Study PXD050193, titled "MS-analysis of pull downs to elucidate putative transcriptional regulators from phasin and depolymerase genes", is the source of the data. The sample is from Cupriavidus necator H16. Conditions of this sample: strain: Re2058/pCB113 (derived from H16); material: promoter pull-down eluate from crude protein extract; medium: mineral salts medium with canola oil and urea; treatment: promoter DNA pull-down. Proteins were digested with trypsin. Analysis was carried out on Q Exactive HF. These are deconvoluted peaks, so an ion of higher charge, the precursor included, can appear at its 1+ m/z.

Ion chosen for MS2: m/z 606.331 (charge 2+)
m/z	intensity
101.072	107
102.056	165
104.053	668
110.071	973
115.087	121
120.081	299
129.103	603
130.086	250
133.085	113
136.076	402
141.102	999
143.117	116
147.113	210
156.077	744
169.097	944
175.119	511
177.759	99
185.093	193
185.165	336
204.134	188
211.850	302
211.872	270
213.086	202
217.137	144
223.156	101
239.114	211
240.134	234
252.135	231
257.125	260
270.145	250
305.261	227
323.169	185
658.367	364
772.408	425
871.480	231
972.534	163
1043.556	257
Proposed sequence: APATVNPSLWR (confidence 99%)
Chemical formula: C55H86N16O15
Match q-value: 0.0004
Residues whose order the peaks leave open: A1-P2, P7-W10
Ions assigned: 141.102 is a2+ | 169.097 is b2+ | 175.119 is y1+ | 240.134 is b3+ | 252.135 is internal PAT-H2O | 270.145 is internal PAT | 323.169 is b4-H2O+ | 658.367 is y5+ | 772.408 is y6+ | 871.480 is y7+ | 972.534 is y8+ | 1043.556 is y9+